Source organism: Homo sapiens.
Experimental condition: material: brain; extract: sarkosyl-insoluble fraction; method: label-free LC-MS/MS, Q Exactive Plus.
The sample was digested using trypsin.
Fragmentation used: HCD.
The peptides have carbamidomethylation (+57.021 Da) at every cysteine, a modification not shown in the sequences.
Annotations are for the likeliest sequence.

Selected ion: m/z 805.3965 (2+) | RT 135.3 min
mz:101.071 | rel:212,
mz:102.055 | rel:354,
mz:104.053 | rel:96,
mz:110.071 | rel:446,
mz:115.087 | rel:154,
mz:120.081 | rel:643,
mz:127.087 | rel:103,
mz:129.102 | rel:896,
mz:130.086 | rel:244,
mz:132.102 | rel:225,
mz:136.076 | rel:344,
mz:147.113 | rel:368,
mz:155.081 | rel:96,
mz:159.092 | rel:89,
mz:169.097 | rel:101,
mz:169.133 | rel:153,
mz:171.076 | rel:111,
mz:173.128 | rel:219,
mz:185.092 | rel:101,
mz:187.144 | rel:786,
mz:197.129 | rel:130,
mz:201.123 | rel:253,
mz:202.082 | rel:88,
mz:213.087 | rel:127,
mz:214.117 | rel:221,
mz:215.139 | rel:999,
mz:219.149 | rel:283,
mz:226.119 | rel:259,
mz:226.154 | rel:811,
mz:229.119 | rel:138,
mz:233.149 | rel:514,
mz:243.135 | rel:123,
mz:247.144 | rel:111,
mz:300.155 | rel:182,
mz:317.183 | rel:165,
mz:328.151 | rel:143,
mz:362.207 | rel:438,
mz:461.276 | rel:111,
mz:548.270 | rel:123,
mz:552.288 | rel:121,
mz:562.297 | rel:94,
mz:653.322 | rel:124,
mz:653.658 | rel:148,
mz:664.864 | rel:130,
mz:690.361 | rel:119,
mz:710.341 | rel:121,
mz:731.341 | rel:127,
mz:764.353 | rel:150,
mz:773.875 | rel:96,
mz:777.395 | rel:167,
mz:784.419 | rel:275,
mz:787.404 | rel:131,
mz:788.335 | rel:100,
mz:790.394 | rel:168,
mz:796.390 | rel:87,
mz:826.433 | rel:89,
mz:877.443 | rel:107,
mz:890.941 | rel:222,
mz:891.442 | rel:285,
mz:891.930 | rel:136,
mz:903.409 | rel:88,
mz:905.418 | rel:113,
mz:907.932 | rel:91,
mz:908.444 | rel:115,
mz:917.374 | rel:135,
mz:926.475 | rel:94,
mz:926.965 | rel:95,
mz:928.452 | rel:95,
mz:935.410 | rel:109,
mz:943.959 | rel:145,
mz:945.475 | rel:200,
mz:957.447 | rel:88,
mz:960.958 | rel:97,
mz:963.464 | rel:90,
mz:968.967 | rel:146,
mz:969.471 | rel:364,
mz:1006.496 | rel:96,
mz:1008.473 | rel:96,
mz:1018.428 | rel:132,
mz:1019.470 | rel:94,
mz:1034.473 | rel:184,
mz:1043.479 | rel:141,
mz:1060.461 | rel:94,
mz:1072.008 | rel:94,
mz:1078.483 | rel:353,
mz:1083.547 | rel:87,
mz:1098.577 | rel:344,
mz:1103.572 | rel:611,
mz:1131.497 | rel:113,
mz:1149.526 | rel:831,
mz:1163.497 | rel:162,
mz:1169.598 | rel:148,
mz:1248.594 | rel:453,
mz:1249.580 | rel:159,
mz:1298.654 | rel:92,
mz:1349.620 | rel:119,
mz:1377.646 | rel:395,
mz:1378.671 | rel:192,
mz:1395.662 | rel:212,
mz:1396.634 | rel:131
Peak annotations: imm(E) = 102.055, imm(F) = 120.081, y1 = 132.102, a2 = 187.144, b2-H2O = 197.129, b2 = 215.139, y2 = 233.149, b3 = 362.207, b4 = 461.276, b13-NH3²⁺ = 731.341, parent-H2O²⁺ = 796.390, y9 = 1078.483, b10 = 1149.526, b11 = 1248.594, b12 = 1377.646, y12 = 1395.662
Best match: TLFVAGERCDVETL
Certainty: confident, 99%
Alternative assignments: none in contention
Molecular formula: C69H112N18O24S | Calculated mass: 1608.7818 Da | Precursor mass error: -2.1 ppm | Explained intensity: 31% | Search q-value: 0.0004 | From protein: Acyl-CoA synthetase short-chain family member 3, mitochondrial (ACSS3, Q9H6R3) | Protein positions: 420-433 | Protein's organism: Homo sapiens | Order not shown by the fragments: T1-L2, G6-D10